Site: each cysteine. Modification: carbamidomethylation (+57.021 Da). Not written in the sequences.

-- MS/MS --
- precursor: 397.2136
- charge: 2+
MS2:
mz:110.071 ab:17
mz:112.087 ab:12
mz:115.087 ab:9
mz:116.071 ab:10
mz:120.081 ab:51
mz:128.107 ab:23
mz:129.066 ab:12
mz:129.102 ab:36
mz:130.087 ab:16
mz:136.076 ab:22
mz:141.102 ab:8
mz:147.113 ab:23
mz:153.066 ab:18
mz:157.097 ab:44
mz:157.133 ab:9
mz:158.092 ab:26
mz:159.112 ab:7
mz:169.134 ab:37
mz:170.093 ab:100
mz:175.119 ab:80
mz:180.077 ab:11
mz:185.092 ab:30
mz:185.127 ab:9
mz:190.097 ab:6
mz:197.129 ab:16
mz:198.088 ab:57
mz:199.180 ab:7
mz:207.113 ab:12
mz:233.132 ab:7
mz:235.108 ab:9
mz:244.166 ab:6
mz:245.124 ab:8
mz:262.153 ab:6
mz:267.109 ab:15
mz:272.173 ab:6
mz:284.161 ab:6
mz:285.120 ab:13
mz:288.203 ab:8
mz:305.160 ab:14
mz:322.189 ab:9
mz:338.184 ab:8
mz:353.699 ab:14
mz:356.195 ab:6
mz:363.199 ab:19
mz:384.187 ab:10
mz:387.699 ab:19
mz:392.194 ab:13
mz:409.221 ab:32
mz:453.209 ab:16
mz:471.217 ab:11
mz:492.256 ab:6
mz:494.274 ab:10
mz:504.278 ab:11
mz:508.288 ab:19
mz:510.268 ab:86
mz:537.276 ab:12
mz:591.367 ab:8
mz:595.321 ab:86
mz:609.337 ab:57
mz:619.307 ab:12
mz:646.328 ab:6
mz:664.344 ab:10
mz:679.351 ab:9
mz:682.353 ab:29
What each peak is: {"y4": 510.268, "y1": 175.119, "y5": 609.337, "a2": 157.097, "y3": 409.221, "b2": 185.092, "y1-17": 158.092, "imm(Y)": 136.076, "y6^2": 353.699, "y3-17": 392.194, "imm(R-17)": 112.087, "b6": 619.307, "y2": 338.184, "y4-18": 492.256, "b3": 284.161}
Matches:
#1 SPVTAYR [more likely than not, 70%]
#2 SVPTAYR [less likely, 5%]
#3 anything else [less likely, 25%]
These differ by one swap of neighbours.
Neutral mass: 792.413 Da

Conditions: Taxon: Homo sapiens. Sample details: material: integrin adhesion complexes from keratinocytes; time: 72 h culture; extract: DTBP-crosslinked integrin adhesion complex isolation, in-gel trypsin digestion. The proteins were cleaved with trypsin. The spectra were recorded on Q Exactive HF.